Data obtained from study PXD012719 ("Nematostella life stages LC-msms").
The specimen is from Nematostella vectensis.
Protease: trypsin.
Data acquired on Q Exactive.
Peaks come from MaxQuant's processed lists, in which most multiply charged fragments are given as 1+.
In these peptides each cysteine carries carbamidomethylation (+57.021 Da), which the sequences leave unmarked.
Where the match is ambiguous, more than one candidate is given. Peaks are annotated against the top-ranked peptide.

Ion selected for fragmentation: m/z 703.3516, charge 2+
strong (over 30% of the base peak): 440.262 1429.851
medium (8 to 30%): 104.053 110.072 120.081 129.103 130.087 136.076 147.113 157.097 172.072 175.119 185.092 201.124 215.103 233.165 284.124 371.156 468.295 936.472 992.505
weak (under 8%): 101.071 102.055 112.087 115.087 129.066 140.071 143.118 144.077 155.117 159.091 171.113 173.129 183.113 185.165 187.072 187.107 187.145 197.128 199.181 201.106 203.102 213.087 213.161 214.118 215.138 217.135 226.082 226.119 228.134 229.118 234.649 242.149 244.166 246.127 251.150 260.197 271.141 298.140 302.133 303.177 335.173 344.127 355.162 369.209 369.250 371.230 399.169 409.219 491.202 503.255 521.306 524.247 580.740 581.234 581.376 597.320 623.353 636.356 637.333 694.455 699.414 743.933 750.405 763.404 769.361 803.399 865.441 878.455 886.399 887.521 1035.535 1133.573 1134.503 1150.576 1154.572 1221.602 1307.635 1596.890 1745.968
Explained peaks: Imm-R-NH3 112.087 | Imm-Y 136.076 | a2 157.097 | y1 175.119 | b2 185.092 | a3 228.134 | b4 371.156 | y3 409.219 | y4 524.247 | y5 637.333 | y6 750.405 | b8 769.361 | y7 865.441 | y8 936.472 | y9 1035.535 | y10 1150.576 | y11 1221.602
Rank 1: SPADVADIIDYAR (99%)
Modified residues: none
Formula: C61H96N16O22
Calculated mass: 1404.6885 Da
Precursor mass error: +0.1 ppm
Cleavages seen: 10 of 12
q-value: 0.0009
From protein: Beta-hexosaminidase (NEMVEDRAFT_v1g237718, A7RET7)
Position in protein: 251-263
Organism: Nematostella vectensis
Neutral mass: 1404.689 Da
Peptide ends: one end was not made by the enzyme